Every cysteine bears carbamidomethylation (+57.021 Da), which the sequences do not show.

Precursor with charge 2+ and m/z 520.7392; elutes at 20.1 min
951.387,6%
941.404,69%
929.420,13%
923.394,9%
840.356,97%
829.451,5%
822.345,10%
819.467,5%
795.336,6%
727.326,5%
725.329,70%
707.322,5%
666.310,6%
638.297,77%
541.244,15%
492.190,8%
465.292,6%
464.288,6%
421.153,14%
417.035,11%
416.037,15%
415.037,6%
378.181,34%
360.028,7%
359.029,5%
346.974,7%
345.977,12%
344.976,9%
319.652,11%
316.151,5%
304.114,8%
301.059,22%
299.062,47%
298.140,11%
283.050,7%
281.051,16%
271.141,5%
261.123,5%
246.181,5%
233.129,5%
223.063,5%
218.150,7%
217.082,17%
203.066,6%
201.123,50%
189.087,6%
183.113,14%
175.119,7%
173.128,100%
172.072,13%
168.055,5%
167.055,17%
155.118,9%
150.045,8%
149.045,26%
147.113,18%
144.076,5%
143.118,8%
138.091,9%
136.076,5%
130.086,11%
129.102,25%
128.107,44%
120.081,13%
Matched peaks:
| m/z | ion |
|---|---|
| 147.113 | y1 |
| 218.150 | y2 |
| 378.181 | y3 |
| 541.244 | y4 |
| 638.297 | y5 |
| 319.652 | y5^2 |
| 725.329 | y6 |
| 840.356 | y7 |
| 941.404 | y8 |
| 201.123 | b2 |
| 316.151 | b3 |
| 129.102 | y1-H2O |
| 130.086 | y1-NH3 |
| 707.322 | y6-H2O |
| 822.345 | y7-H2O |
| 923.394 | y8-H2O |
| 183.113 | b2-H2O |
| 298.140 | b3-H2O |
| 173.128 | a2 |
| 189.087 | internal TD-CO |
| 203.066 | internal DS |
| 217.082 | internal TD |
| 233.129 | internal PY-CO |
| 261.123 | internal PY |
| 304.114 | internal TDS |
| 421.153 | internal PYC |
| 492.190 | internal PYCA |
| 136.076 | imm. Y |
Candidate: VTDSPYCAK (confidence 0.99)
Mods: only the fixed ones; Chemical formula: C44H69N11O16S; Precursor mass error: -0.6 ppm; Share of listed intensity explained: 64%; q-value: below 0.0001; Precursor neutral mass: 1039.464 Da; Stretches of unproven order: none

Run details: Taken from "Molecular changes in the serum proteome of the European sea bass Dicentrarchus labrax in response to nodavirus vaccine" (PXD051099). Material from Dicentrarchus labrax was analysed. Conditions of this sample: material: blood serum. The sample was digested using trypsin. Acquisition was done on Orbitrap Exploris 480.